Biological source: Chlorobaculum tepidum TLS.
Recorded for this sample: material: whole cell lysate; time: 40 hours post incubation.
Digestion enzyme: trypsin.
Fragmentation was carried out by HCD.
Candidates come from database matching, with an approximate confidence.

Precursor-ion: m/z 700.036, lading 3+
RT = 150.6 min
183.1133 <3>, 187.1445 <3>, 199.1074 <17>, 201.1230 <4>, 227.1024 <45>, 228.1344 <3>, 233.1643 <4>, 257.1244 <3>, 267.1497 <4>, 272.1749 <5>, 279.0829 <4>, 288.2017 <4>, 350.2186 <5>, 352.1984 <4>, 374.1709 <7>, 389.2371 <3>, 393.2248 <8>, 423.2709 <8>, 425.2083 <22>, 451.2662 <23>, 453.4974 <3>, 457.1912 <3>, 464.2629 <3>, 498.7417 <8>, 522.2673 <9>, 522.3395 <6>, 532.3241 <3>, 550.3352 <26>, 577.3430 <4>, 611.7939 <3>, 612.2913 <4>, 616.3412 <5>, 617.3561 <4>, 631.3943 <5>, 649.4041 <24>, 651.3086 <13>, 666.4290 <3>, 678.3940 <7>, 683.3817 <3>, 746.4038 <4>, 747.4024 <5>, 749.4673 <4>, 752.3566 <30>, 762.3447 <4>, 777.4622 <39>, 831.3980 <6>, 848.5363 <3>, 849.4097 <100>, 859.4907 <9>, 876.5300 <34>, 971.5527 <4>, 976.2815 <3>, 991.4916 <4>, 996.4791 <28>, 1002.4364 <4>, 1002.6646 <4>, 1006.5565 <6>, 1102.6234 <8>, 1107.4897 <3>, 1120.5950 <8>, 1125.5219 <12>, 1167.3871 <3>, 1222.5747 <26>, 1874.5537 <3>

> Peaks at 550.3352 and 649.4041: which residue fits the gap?
The gap is 99.0689, which matches valine (V), residue mass 99.0684.

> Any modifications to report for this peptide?
None.

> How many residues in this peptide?
The peptide is 18 residues long.

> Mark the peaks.
* 183.1133 = b2-H2O
* 199.1074 = PT internal
* 201.1230 = b2
* 227.1024 = PE internal
* 228.1344 = VQ internal
* 350.2186 = LHV internal
* 352.1984 = TLH internal
* 374.1709 = PEF internal
* 389.2371 = b7^2+
* 393.2248 = y3
* 423.2709 = a4
* 425.2083 = y7^2+
* 451.2662 = b4
* 457.1912 = PTEE internal
* 464.2629 = HVVQ internal
* 498.7417 = y8^2+
* 522.2673 = y4
* 522.3395 = a5
* 532.3241 = b5-H2O
* 550.3352 = b5
* 611.7939 = y10^2+
* 612.2913 = y10^2+ M+1
* 616.3412 = b11-H2O^2+
* 631.3943 = b6-H2O
* 649.4041 = b6
* 651.3086 = y5
* 749.4673 = a7
* 752.3566 = y6
* 777.4622 = b7
* 831.3980 = y7-H2O
* 848.5363 = a8
* 849.4097 = y7
* 876.5300 = b8
* 996.4791 = y8
* 1102.6234 = b10
* 1125.5219 = y9
* 1222.5747 = y10

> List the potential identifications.
VTLHVVQVPEFPTEEAFR (confidence 99%)